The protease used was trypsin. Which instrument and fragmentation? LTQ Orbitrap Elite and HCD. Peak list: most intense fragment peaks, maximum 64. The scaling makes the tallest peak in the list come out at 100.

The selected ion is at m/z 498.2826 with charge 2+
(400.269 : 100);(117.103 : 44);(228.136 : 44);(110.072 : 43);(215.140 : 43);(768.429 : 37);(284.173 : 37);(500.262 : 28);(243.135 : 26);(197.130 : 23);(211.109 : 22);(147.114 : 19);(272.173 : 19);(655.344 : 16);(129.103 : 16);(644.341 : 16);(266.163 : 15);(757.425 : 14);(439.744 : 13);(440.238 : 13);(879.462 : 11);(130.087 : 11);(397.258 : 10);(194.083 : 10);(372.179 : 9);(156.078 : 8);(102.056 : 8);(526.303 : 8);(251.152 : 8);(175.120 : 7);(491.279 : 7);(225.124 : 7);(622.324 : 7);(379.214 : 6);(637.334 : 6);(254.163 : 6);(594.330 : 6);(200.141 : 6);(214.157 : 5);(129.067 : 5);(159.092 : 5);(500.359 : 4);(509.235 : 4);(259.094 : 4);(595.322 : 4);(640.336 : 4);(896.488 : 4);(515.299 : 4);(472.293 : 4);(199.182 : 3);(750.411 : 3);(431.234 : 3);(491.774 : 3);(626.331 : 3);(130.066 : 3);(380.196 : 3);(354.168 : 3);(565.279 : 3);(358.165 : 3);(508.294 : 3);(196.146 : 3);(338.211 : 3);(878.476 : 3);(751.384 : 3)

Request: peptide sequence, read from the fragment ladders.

Taking the precursor at m/z 498.2826 with its charge of 2+, we get a neutral mass of 994.551 Da.

y ladder (C-terminus first), start = water + proton (19.018):
y1 147.114: +128.096 = K
y2 284.173: +137.059 = H
y3 397.258: +113.085 = L/I
y4 526.303: +129.045 = E
y5 655.344: +129.041 = E
y6 768.429: +113.085 = L/I
y7 896.488: +128.059 = Q
The gap from the last y ion to the whole peptide (MH+) is 99.07, which corresponds to V

Record: peptide VQIEELHK, matched; mass 994.545 Da, calculated. The steps do not tell L from I, so the letters chosen there are not shown by the ladders.

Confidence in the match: 99%
Fragment ions:
102.056  immonium E
110.072  immonium H
129.103  y1-H2O
130.087  y1-NH3
147.114  y1
200.141  a2
211.109  b2-NH3
228.136  b2
266.163  y2-H2O
284.173  y2
354.168  internal IEE-H2O
372.179  internal IEE
380.196  internal ELH
397.258  y3
439.744  y7-H2O++
440.238  y7-NH3++
508.294  y4-H2O
509.235  internal EELH
526.303  y4
637.334  y5-H2O
655.344  y5
768.429  y6
878.476  y7-H2O
879.462  y7-NH3
896.488  y7